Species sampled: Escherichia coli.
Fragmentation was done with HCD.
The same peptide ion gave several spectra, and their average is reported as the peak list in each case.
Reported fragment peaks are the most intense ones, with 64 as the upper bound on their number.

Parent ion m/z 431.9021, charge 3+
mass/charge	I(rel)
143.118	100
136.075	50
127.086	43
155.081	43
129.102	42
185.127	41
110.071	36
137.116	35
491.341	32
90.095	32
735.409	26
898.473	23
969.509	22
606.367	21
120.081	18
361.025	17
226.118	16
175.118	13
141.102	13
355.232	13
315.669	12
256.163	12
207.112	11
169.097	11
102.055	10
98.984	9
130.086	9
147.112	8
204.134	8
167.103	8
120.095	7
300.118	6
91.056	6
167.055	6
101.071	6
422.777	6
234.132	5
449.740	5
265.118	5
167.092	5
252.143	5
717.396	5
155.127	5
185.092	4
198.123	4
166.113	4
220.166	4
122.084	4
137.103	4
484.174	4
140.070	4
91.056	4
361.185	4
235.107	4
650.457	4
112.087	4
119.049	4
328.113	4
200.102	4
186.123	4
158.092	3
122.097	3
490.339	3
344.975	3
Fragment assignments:
185.13	y1
256.16	y2
355.23	y3
491.34	y4
606.37	y5
735.41	y6
898.47	y7
449.74	y7++
969.51	y8
717.40	y6-H2O
143.12	a2
226.12	int. GPA
102.06	immonium E
136.08	immonium Y
Plausible peptides:
#1 GIGPAYEDK[Label:13C(6)15N(2)]VAR[Label:13C(6)15N(4)] - very high
Theoretical neutral mass: 1292.6844 Da | Explained intensity: 42% | Order not fixed by the main ion series: G1-P4